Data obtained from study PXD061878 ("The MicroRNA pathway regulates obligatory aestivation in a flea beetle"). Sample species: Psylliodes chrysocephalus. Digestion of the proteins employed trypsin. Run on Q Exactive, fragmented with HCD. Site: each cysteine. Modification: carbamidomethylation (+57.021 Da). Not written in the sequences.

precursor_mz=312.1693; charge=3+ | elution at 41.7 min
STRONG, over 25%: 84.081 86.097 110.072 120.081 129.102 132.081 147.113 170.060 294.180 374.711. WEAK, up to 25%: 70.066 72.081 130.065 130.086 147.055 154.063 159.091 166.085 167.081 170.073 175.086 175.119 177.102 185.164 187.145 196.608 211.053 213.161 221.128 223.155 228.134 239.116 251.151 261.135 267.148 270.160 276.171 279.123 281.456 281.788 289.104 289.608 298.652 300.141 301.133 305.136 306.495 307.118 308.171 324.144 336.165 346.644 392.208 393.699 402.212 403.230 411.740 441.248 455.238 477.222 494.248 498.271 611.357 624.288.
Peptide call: WHLGFFK, probability 99%
Modified residues: none
Elemental formula: C49H63N11O8
Matched intensity: 62%
Bonds covered: 6 of 6
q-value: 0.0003
Precursor neutral mass: 933.486 Da
Explained peaks:
84.081: immonium K-NH3
86.097: immonium L/I
110.072: immonium H
120.081: immonium F
129.102: y1-H2O
130.086: y1-NH3
147.113: y1
159.091: immonium W
221.128: y3++
223.155: int(HL-CO)
251.151: int(HL)
276.171: y2-H2O
294.180: y2
306.495: prec-NH3+++
308.171: int(HLG)
324.144: b2
374.711: y6++
441.248: y3
455.238: int(HLGF)
494.248: b4
498.271: y4
611.357: y5